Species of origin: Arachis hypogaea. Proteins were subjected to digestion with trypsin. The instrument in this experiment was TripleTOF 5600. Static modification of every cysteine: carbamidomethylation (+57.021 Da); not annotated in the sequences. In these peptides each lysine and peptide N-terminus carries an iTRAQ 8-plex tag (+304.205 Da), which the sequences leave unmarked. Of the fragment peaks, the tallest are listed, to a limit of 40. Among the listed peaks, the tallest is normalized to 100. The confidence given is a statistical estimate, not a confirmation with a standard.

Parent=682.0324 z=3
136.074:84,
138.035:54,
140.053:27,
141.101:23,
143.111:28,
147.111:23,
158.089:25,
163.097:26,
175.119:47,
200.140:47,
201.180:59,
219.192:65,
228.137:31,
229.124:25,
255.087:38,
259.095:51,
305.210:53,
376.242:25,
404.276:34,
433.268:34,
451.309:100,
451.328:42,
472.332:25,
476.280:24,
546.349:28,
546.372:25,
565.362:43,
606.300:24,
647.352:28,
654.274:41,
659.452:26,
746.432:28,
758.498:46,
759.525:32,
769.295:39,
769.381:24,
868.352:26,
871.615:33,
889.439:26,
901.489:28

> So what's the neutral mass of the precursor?
2043.075 Da, found by subtracting 1.00728 from the m/z and multiplying the difference by 3.

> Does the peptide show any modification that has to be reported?
Yes, this peptide has deamidation on N10.

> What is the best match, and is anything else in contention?
QILVIYAAVN[Deamidated]GFCDR
Certainty: 99%

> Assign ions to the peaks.
175.119	y1
654.274	y5
769.295	y6
868.352	y7
433.268	b1
546.349	b2
659.452	b3
758.498	b4
158.089	y1-17
136.074	imm. Y
305.210	cleaved tag

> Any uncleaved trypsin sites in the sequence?
The peptide contains none.